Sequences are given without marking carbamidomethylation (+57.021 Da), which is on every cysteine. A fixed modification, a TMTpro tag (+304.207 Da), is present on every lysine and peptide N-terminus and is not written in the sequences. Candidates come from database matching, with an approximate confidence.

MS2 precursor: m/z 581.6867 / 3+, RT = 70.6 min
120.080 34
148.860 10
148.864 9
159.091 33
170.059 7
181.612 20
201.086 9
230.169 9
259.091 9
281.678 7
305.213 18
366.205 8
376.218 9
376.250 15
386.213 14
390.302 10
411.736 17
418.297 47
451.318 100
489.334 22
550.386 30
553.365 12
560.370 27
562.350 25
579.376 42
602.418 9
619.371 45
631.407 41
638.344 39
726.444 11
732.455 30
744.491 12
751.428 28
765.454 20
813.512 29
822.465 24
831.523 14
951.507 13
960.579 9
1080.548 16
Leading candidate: AIAALSFWQK
Assignment confidence: confident
Alternatives: none found
Elemental formula: C71[13C]14H133N15[15N]4O19
Theoretical neutral mass: 1742.0376 Da
Explained intensity: 51%
Bond coverage: 9 of 9
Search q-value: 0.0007
Taxon: Homo sapiens
Precursor neutral mass: 1742.038 Da
Residues the ladder does not order: none
Ion assignments:
120.080 34 Imm-F
148.860 10 ?
148.864 9 ?
159.091 33 Imm-W
170.059 7 ?
181.612 20 ?
201.086 9 ?
230.169 9 ?
259.091 9 ?
281.678 7 y2-NH3++
305.213 18 tag ion
366.205 8 ?
376.218 9 ?
376.250 15 b1
386.213 14 ?
390.302 10 ?
411.736 17 ?
418.297 47 ?
451.318 100 y1
489.334 22 b2
550.386 30 ?
553.365 12 ?
560.370 27 b3
562.350 25 y2-NH3
579.376 42 y2
602.418 9 ?
619.371 45 ?
631.407 41 b4
638.344 39 ?
726.444 11 ?
732.455 30 ?
744.491 12 b5
751.428 28 ?
765.454 20 y3
813.512 29 b6-H2O
822.465 24 ?
831.523 14 b6
951.507 13 ?
960.579 9 b7-H2O
1080.548 16 ?

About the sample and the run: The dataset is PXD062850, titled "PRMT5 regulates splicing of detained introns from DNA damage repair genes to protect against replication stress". The material is from Homo sapiens. Protease for the digest: trypsin. Which instrument and fragmentation? Orbitrap Eclipse and HCD.